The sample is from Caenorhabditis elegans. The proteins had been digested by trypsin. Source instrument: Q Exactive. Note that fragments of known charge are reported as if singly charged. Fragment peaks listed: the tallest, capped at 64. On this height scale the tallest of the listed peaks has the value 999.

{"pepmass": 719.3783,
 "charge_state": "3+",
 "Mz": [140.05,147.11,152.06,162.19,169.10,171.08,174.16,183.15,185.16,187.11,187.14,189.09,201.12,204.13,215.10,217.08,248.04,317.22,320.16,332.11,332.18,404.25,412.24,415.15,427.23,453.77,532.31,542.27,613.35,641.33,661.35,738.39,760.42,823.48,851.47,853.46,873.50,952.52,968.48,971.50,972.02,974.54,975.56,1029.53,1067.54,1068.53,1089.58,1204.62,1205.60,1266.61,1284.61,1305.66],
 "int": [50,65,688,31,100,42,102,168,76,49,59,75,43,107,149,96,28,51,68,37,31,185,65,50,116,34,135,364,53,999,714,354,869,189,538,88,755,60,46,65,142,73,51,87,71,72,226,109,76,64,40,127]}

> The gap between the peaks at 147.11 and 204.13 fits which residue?
Taking the difference yields 57.02, in agreement with glycine (G), residue mass 57.02.

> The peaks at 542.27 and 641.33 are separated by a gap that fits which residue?
Gap of 99.06 observed, consistent with residue mass 99.07 for valine (V).

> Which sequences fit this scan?
VDGNRVPITDN[Deamidated]TIVEQSLGK
Certainty: very high, 98%

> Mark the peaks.
* 147.11 = y1
* 204.13 = y2
* 317.22 = y3
* 404.25 = y4
* 532.31 = y5
* 661.35 = y6
* 760.42 = y7
* 873.50 = y8
* 974.54 = y9
* 1089.58 = y10
* 1204.62 = y11
* 1305.66 = y12
* 971.50 = y18^2
* 215.10 = b2
* 542.27 = b5
* 641.33 = b6
* 738.39 = b7
* 851.47 = b8
* 952.52 = b9
* 1067.54 = b10
* 1266.61 = b12-17
* 968.48 = b18-17^2
* 187.11 = a2
* 613.35 = a6
* 823.48 = a8
* 189.09 = internal TD-28
* 201.12 = internal SL
* 217.08 = internal TD
* 332.11 = internal TDN[Deamidated]

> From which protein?
Large ribosomal subunit protein uL30 (rpl-7, O01802), residues 158 to 177.

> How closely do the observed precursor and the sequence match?
The error is +0.5 ppm relative to the theoretical m/z of 719.3780.

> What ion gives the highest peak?
The ion b6 accounts for m/z 641.33: the first 6 residues (VDGNRV), charge 1+.

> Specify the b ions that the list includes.
b2, b5, b6, b7, b8, b9 and b10.